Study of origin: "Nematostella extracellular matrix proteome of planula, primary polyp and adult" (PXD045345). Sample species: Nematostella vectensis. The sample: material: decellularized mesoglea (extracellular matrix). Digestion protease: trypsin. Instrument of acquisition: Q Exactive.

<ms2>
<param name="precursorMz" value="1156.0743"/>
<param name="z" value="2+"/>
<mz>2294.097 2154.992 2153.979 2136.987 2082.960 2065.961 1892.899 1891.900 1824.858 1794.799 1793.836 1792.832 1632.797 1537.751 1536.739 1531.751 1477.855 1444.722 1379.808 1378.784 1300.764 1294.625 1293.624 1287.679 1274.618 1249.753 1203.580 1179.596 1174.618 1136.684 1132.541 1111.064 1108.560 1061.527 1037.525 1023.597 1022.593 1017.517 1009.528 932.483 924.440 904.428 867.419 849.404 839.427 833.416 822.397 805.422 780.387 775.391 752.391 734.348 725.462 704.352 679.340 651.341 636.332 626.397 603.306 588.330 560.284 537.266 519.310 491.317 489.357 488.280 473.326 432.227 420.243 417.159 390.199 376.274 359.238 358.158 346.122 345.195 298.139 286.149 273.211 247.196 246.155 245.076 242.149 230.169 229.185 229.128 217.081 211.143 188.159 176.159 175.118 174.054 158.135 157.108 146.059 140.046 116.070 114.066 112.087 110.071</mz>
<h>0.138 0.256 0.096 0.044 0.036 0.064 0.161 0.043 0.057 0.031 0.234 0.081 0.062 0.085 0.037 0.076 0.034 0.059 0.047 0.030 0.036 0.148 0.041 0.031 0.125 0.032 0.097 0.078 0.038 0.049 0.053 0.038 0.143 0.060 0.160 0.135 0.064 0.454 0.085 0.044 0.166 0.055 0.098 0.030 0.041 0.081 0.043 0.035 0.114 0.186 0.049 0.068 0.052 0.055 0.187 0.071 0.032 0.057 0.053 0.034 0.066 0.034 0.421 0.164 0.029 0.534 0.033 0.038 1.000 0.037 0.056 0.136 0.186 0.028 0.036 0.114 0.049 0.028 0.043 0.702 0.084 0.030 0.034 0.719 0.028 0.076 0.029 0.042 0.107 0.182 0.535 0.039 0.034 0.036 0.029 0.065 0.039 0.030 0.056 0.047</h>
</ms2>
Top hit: [TMT6plex]-W[Trp->Kynurenin]VC[Carbamidomethyl]TSGLAADLEATDEIAR, strong
Formula: C95[13C]4H160N25[15N]O35S; Monoisotopic mass: 2310.1365 Da; Precursor mass error: -1.0 ppm; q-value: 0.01; From protein: Urocanate hydratase (NEMVEDRAFT_v1g239590, A7RNH9); Taxon: Nematostella vectensis; Observed mass: 2310.134 Da
Peak annotations: Imm-R-NH3 112.087, y1-H2O 157.108, y1 175.118, int(TD) 217.081, y2-NH3 229.128, intact tag 230.169, int(GLA) 242.149, int(DE) 245.076, y2 246.155, int(TDE) 346.122, int(DLE) 358.158, y3 359.238, int(EATD) 417.159, b1 420.243, y4 488.280, a2 491.317, b2 519.310, y5 603.306, a3 651.341, b3 679.340, y6 704.352, a4 752.391, y7 775.391, b4 780.387, a5 839.427, b5-H2O 849.404, b5 867.419, y8 904.428, b6 924.440, a7 1009.528, y9 1017.517, b7 1037.525, b8 1108.560, y10 1132.541, b9 1179.596, y11 1203.580, y12 1274.618, b10 1294.625, y14 1444.722, y15 1531.751, b12 1536.739, y16 1632.797, y17 1792.832, y18 1891.900